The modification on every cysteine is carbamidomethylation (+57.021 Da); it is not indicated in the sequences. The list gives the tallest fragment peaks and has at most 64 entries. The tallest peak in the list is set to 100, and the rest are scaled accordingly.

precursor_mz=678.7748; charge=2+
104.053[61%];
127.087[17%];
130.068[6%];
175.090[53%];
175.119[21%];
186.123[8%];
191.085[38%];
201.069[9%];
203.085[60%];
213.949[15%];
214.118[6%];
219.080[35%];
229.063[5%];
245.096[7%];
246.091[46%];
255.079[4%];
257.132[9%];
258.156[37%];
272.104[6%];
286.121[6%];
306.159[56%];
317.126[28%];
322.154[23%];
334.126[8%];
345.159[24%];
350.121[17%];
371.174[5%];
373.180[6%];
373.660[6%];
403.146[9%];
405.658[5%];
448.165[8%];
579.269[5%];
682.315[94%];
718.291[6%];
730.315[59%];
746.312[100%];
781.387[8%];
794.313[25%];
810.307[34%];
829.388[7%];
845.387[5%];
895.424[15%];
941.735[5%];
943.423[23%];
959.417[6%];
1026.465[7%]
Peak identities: 175.119 = y1+, 322.154 = y2+, 810.307 = y6+, 405.658 = y6++, 203.085 = b2+, 334.126 = b3+, 448.165 = b4+, 258.156 = y2-CH4SO+, 373.180 = y3-CH4SO+, 746.312 = y6-CH4SO+, 373.660 = y6-CH4SO++, 959.417 = y8-CH4SO+, 175.090 = a2+, 317.126 = AMN internal, 345.159 = MNV internal, 104.053 = imm M
First choice: MAMNVPM[+15.9949]EDM[+15.9949]R 60%; alternatively MAM[+15.9949]NVPM[+15.9949]EDMR 15%; alternatively M[+15.9949]AMNVPM[+15.9949]EDMR 10%; alternatively MAM[+15.9949]NVPMEDM[+15.9949]R 10%
Localization is not certain.
Source protein: Serine--glyoxylate aminotransferase (SAMN04488557_3114, A0A1I7NRR5)
Protein positions: 21-31
Measured neutral mass: 1355.535 Da

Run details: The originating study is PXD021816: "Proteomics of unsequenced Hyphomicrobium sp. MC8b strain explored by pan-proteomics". organism=Hyphomicrobium sp. MC8b. Conditions of this sample: strain: MC8b; material: cells; medium: mineral minimal medium; time: exponential phase; genome: PRJEB40967. Enzyme: trypsin. These spectra were measured on Q Exactive HF.